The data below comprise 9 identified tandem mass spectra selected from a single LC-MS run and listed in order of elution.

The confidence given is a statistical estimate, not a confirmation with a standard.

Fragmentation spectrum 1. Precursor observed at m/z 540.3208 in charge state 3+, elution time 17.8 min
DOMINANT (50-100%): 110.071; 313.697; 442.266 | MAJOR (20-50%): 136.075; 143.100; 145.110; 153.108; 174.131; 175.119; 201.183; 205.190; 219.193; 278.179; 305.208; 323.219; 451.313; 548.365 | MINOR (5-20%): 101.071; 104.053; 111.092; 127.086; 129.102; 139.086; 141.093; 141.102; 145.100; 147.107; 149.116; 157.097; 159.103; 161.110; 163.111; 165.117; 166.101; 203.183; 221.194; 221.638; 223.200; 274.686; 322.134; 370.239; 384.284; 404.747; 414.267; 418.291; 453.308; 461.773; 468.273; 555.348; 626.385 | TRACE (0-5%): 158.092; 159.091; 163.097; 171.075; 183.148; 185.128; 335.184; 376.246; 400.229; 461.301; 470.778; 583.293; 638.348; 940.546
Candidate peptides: {"[iTRAQ8plex]-HIALSNMPK[iTRAQ8plex]": "almost certain, 98%"}
Modified residues: an iTRAQ 8-plex tag on the N-terminus and an iTRAQ 8-plex tag on K9 | Formula: C58[13C]14H123N19[15N]2O18S | Calculated mass: 1617.9486 Da | Share of listed intensity explained: 44% | Neutral mass: 1617.941 Da
Interpreted peaks: 110.07: immonium H, 442.27: b1, 313.70: b3²⁺, 548.37: y2, 451.31: y1, 278.18: b2²⁺, 305.21: whole tag, 221.64: b1²⁺, 104.05: immonium M, 370.24: b4²⁺, 274.69: y2²⁺, 404.75: b5-H2O²⁺, 626.39: b3, 555.35: b2, 461.77: b6-H2O²⁺, 414.27: a1, 185.13: internal-IA, 940.55: b6, 470.78: b6²⁺

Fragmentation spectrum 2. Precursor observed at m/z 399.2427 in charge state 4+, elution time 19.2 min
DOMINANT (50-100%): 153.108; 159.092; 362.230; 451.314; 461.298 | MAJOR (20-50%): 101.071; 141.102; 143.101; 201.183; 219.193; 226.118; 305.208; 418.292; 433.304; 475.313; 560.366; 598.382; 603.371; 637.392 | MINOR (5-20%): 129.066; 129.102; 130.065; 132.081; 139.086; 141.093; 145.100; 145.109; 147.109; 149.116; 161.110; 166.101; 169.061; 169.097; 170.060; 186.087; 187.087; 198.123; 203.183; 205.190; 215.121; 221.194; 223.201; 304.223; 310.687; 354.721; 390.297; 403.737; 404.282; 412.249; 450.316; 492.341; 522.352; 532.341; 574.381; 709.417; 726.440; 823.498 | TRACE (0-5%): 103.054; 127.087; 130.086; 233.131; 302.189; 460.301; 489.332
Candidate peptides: {"[iTRAQ8plex]-IGQPAPQFK[iTRAQ8plex]": "almost certain, 99%"}
Modified residues: an iTRAQ 8-plex tag on the N-terminus and an iTRAQ 8-plex tag on K9 | Formula: C60[13C]14H120N18[15N]2O18 | Calculated mass: 1592.9500 Da | Share of listed intensity explained: 30% | Neutral mass: 1592.942 Da
Interpreted peaks: 451.31: y1, 418.29: b1, 305.21: whole tag, 433.30: y1-H2O, 603.37: b3, 598.38: y2, 475.31: b2, 101.07: immonium Q, 412.25: y4²⁺, 403.74: y4-NH3²⁺, 709.42: y3-NH3, 390.30: a1, 823.50: y4, 726.44: y3

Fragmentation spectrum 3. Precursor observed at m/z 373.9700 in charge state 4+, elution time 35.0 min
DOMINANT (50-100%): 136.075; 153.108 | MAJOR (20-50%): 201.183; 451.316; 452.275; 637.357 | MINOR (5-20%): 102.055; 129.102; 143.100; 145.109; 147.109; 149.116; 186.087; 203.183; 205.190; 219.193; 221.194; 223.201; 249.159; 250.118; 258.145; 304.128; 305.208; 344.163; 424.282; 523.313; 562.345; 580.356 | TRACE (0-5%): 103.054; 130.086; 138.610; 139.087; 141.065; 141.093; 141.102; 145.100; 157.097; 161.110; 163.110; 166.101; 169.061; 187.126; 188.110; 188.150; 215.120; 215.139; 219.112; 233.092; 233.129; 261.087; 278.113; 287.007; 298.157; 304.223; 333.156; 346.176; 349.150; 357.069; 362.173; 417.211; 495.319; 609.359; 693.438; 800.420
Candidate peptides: {"[iTRAQ8plex]-FANYIEK[iTRAQ8plex]": "almost certain, 99%"}
Modified residues: an iTRAQ 8-plex tag on the N-terminus and an iTRAQ 8-plex tag on K7 | Formula: C56[13C]14H109N15[15N]2O18 | Calculated mass: 1491.8547 Da | Share of listed intensity explained: 49% | Neutral mass: 1491.851 Da
Interpreted peaks: 136.08: immonium Y, 452.28: b1, 637.36: b3, 451.32: y1, 580.36: y2, 523.31: b2, 305.21: whole tag, 562.35: y2-H2O, 102.06: immonium E, 250.12: internal-NY-CO, 424.28: a1, 186.09: internal-AN, 278.11: internal-NY, 495.32: a2, 693.44: y3, 349.15: internal-ANY, 800.42: b4, 609.36: a3

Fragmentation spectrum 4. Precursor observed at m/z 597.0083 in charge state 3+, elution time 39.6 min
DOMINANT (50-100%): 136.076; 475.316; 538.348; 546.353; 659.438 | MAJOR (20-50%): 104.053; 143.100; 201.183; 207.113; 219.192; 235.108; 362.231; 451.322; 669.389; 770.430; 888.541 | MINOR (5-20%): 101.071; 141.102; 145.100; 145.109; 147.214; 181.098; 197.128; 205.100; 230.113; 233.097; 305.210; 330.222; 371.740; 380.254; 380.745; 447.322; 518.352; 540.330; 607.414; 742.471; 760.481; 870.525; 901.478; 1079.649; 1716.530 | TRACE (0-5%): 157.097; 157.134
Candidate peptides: {"[iTRAQ8plex]-GLALTQMTMSK[iTRAQ8plex]": "almost certain, 99%"}
Modified residues: an iTRAQ 8-plex tag on the N-terminus and an iTRAQ 8-plex tag on K11 | Formula: C63[13C]14H137N19[15N]2O22S2 | Calculated mass: 1788.0099 Da | Share of listed intensity explained: 57% | Neutral mass: 1788.003 Da
Interpreted peaks: 546.35: b3, 538.35: y2, 659.44: b4, 475.32: b2, 104.05: immonium M, 451.32: y1, 362.23: b1, 770.43: y4, 669.39: y3, 888.54: b6, 760.48: b5, 305.21: whole tag, 901.48: y5, 101.07: immonium Q, 742.47: b5-H2O, 230.11: internal-TQ, 447.32: a2, 205.10: internal-MT-CO, 518.35: a3, 870.53: b6-H2O, 233.10: internal-MT

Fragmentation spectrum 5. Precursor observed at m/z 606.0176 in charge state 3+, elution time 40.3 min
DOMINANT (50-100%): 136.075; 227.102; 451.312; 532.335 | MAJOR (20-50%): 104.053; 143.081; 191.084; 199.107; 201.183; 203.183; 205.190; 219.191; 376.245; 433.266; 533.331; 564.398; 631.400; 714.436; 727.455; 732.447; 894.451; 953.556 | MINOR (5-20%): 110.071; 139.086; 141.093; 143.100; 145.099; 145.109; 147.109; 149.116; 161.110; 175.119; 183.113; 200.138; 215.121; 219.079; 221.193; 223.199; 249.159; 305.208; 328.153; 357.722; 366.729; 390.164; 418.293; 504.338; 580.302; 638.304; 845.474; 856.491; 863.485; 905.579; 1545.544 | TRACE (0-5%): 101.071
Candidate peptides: {"[iTRAQ8plex]-AGVVTMPEYLK[iTRAQ8plex]": "almost certain, 99%"}
Modified residues: an iTRAQ 8-plex tag on the N-terminus and an iTRAQ 8-plex tag on K11 | Formula: C69[13C]14H138N18[15N]2O22S | Calculated mass: 1815.0426 Da | Share of listed intensity explained: 53% | Neutral mass: 1815.031 Da
Interpreted peaks: 451.31: y1, 532.34: b3, 136.08: immonium Y, 564.40: y2, 732.45: b5, 714.44: b5-H2O, 433.27: b2, 104.05: immonium M, 631.40: b4, 727.46: y3, 376.25: b1, 953.56: y5, 305.21: whole tag, 504.34: a3, 863.49: b6, 845.47: b6-H2O, 856.49: y4

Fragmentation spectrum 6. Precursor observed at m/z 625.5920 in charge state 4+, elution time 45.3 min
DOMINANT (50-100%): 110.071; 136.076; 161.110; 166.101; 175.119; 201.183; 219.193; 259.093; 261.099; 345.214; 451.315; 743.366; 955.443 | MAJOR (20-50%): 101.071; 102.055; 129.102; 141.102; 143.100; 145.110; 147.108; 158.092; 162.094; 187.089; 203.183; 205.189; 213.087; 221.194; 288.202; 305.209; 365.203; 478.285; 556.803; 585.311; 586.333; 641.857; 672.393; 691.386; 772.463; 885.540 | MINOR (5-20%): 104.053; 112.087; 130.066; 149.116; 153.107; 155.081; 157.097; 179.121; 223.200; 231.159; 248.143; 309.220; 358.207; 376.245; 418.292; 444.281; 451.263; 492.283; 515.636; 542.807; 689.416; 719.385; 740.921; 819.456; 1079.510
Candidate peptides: {"[iTRAQ8plex]-RLDFFEK[iTRAQ8plex]PDYEYLR": "almost certain, 99%"}
Modified residues: an iTRAQ 8-plex tag on the N-terminus and an iTRAQ 8-plex tag on K7 | Formula: C103[13C]14H175N27[15N]2O31 | Calculated mass: 2498.3419 Da | Share of listed intensity explained: 32% | Neutral mass: 2498.339 Da
Interpreted peaks: 345.21: b3²⁺, 136.08: immonium Y, 175.12: y1, 955.44: y7, 743.37: y5, 305.21: whole tag, 556.80: b6²⁺, 158.09: y1-NH3, 102.06: immonium E, 672.39: b3-NH3, 586.33: b9³⁺, 288.20: y2, 689.42: b3, 492.28: b5²⁺, 515.64: b7³⁺, 451.26: y3, 231.16: b1²⁺, 819.46: b4-NH3, 112.09: immonium R-NH3

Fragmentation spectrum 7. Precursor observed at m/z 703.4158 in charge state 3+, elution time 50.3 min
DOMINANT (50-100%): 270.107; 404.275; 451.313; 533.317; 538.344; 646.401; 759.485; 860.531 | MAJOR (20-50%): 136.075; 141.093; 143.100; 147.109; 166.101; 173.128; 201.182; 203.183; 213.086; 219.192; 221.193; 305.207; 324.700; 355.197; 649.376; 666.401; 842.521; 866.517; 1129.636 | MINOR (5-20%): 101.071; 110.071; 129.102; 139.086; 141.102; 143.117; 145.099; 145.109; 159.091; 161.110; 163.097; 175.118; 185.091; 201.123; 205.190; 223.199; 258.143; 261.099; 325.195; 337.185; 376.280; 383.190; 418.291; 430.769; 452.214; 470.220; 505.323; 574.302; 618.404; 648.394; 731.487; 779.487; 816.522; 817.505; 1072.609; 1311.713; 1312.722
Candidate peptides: {"[iTRAQ8plex]-VEILTPDGISLQSK[iTRAQ8plex]": "almost certain, 99%"}
Modified residues: an iTRAQ 8-plex tag on the N-terminus and an iTRAQ 8-plex tag on K14 | Formula: C80[13C]14H162N22[15N]2O29 | Calculated mass: 2107.2350 Da | Share of listed intensity explained: 65% | Neutral mass: 2107.226 Da
Interpreted peaks: 538.34: y2, 533.32: b2, 646.40: b3, 860.53: b5, 759.49: b4, 451.31: y1, 270.11: internal-PDG, 404.28: b1, 842.52: b5-H2O, 666.40: y3, 173.13: internal-IS-CO, 213.09: internal-PD, 866.52: y5, 649.38: y3-NH3, 305.21: whole tag, 1129.64: b8, 324.70: y3-H2O²⁺, 779.49: y4, 648.39: y3-H2O, 201.12: internal-IS, 101.07: immonium Q, 1072.61: b7, 618.40: a3, 185.09: internal-PD-CO, 470.22: internal-PDGIS, 383.19: internal-PDGI, 505.32: a2, 731.49: a4, 376.28: a1, 325.20: y3-NH3²⁺, 258.14: internal-GIS

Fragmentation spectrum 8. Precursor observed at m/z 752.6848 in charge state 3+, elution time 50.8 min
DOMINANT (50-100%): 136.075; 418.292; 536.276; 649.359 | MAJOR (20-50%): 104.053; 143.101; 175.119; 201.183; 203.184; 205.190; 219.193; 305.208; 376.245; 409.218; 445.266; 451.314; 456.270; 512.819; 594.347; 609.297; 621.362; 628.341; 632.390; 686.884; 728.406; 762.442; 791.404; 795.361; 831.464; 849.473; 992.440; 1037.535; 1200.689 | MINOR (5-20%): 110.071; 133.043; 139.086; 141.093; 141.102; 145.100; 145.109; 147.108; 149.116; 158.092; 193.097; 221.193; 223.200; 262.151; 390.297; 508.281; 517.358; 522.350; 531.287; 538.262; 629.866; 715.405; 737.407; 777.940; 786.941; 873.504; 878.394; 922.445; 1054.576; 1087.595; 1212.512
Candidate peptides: {"[iTRAQ8plex]-AC[Carbamidomethyl]LISM[Oxidation]GYNM[Oxidation]GEAEFAR": "highly likely, 90%"}
Modified residues: an iTRAQ 8-plex tag on the N-terminus, carbamidomethylation on C2, oxidation on M6 and oxidation on M10 | Formula: C88[13C]7H150N25[15N]O31S3 | Calculated mass: 2255.0328 Da | Share of listed intensity explained: 32% | Neutral mass: 2255.033 Da
Interpreted peaks: 136.08: immonium Y, 649.36: b3, 536.28: b2, 376.25: b1, 175.12: y1, 762.44: b4, 305.21: whole tag, 104.05: immonium M, 831.46: b5-H2O, 621.36: a3, 849.47: b5, 508.28: a2, 133.04: immonium C(cam), 158.09: y1-NH3

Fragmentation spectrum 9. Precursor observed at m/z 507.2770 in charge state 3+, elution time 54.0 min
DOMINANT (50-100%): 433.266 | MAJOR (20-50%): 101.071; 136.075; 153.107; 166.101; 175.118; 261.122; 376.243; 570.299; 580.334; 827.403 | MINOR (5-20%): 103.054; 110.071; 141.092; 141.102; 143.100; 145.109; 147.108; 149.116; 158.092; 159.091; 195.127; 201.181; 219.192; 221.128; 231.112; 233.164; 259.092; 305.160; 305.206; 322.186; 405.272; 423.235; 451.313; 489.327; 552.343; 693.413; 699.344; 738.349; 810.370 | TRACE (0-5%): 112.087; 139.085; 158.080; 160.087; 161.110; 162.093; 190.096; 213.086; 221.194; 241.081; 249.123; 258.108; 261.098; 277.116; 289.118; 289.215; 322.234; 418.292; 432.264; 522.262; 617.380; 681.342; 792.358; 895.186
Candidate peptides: {"[iTRAQ8plex]-QFIQEFTFR": "almost certain, 99%"}
Modified residues: an iTRAQ 8-plex tag on the N-terminus | Formula: C65[13C]7H106N17[15N]O18 | Calculated mass: 1518.8138 Da | Share of listed intensity explained: 51% | Neutral mass: 1518.809 Da
Interpreted peaks: 433.27: b1, 580.33: b2, 175.12: y1, 101.07: immonium Q, 827.40: y6, 570.30: y4, 699.34: y5, 552.34: a2, 221.13: internal-FT-CO, 158.09: y1-NH3, 810.37: y6-NH3, 305.16: y2-NH3, 423.24: y3, 322.19: y2, 231.11: internal-FT-H2O, 405.27: a1, 693.41: b3, 249.12: internal-FT, 258.11: internal-QE, 112.09: immonium R-NH3, 681.34: y5-H2O, 277.12: internal-EF

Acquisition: Cleaved with trypsin. The mass spectrometer was Q Exactive.